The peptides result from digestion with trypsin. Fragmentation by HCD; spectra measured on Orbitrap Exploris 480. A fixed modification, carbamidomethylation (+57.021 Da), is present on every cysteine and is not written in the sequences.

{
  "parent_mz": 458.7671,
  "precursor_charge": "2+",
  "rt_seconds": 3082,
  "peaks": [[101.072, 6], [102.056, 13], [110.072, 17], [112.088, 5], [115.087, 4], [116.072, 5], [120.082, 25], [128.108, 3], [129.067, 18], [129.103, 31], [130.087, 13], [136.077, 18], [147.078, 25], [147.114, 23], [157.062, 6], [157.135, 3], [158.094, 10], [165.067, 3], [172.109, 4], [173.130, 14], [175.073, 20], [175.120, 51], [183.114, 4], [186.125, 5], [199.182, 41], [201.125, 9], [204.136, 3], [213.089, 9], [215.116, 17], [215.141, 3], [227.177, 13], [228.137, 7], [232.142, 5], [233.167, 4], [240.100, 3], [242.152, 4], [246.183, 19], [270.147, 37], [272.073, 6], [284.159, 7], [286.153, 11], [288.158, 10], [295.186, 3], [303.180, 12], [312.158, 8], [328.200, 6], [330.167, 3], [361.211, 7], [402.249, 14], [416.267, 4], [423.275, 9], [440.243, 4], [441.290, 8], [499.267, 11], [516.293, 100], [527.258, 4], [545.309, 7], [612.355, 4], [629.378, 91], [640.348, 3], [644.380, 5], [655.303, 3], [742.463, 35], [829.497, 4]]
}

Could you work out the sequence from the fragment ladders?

The neutral mass of the precursor (m/z 458.7671, 2+) is 915.520 Da.

Stepping through the y ions from the C-terminus, beginning from water plus a proton (19.018):
y1 175.120: +156.102 = R
y2 303.180: +128.060 = Q
y3 402.249: +99.069 = V
y4 516.293: +114.044 = N
y5 629.378: +113.085 = L/I
y6 742.463: +113.085 = L/I
y7 829.497: +87.034 = S
From the end of the y ladder to the whole peptide (MH+): 87.03 = S

b series, N-terminal end first, starting from the mass of a proton (1.007):
b2 175.073: +174.066 = tentatively S + S
b3 288.158: +113.085 = L/I

With a calculated mass of 915.514 Da, SSLINVQR is the matched peptide. The ladders do not distinguish L from I.

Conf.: 99%
Matched peaks:
  101.072 immonium Q
  112.088 immonium R-NH3
  147.078 a2
  157.062 b2-H2O
  158.094 y1-NH3
  173.130 internal SL-CO
  175.073 b2
  175.120 y1
  183.114 internal SL-H2O
  199.182 internal LI-CO
  201.125 internal SL
  227.177 internal LI
  228.137 internal IN
  270.147 b3-H2O
  286.153 y2-NH3
  288.158 b3
  303.180 y2
  402.249 y3
  499.267 y4-NH3
  516.293 y4
  612.355 y5-NH3
  629.378 y5
  742.463 y6
  829.497 y7